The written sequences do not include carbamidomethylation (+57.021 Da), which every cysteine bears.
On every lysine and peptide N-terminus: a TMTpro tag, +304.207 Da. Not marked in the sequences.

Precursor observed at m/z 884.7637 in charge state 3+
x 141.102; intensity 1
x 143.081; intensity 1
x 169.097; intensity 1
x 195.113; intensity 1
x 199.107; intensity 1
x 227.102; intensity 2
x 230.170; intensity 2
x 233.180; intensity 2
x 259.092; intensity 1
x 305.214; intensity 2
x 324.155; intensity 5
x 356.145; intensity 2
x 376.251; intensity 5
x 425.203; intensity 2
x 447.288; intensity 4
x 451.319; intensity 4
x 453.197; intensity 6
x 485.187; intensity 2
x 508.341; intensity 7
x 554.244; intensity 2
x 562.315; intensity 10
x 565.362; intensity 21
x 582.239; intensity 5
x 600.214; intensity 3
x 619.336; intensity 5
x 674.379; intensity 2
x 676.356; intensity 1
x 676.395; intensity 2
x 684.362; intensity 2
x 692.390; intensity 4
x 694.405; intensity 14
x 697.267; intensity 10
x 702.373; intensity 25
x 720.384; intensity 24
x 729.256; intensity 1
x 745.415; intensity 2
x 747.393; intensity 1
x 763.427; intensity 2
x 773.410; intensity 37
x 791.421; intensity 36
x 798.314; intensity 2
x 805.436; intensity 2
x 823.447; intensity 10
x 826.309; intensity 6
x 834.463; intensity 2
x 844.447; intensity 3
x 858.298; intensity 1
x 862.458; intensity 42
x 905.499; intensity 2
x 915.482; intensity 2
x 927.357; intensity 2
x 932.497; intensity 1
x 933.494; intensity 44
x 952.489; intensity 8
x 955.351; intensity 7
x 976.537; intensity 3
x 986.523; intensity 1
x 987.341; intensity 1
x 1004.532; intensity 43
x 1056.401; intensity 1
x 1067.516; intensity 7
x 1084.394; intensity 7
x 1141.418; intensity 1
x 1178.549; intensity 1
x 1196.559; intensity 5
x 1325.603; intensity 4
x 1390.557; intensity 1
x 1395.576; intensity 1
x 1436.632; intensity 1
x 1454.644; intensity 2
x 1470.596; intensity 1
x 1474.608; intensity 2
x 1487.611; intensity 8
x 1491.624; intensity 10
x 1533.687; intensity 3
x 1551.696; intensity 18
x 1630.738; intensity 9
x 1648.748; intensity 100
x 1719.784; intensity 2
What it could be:
- AADGTAAAAPPEEEDEEEGGK	99%
Backbone bonds with an ion: 20 of 20; Protein: FERM, ARHGEF and pleckstrin domain-containing protein 1 (Farp1, F1LYQ8); Location: 439-459; Organism: Rattus norvegicus
Peaks accounted for:
mz,ion
141.102,int(AP-CO)
143.081,int(AA)
169.097,int(AP)
195.113,int(PP)
199.107,int(PE-CO)
227.102,int(PE)
259.092,int(EE)
305.214,whole tag
324.155,int(PPE)
356.145,int(PEE)
376.251,b1
447.288,b2
451.319,y1
453.197,int(PPEE)
485.187,int(PEEE)
508.341,y2
562.315,b3
565.362,y3
582.239,int(PPEEE)
600.214,int(PEEED)
619.336,b4
676.395,y4-H2O
692.390,a5
694.405,y4
697.267,int(PPEEED)
702.373,b5-H2O
720.384,b5
729.256,int(PEEEDE)
763.427,a6
773.410,b6-H2O
791.421,b6
805.436,y5-H2O
823.447,y5
834.463,a7
844.447,b7-H2O
862.458,b7
905.499,a8
915.482,b8-H2O
933.494,b8
952.489,y6
976.537,a9
986.523,b9-H2O
1004.532,b9
1067.516,y7
1178.549,y8-H2O
1196.559,y8
1325.603,y9
1436.632,y10-H2O
1454.644,y10
1533.687,y11-H2O
1551.696,y11
1630.738,y12-H2O
1648.748,y12
1719.784,y13

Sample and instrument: The origin of the sample is Rattus norvegicus. Conditions of this sample: material: hippocampus; time: aged (70 weeks old at start); tmt mix: ethanol gavage and water gavage rats; fraction: 24. Digestion protease: trypsin. Spectra from Q Exactive HF.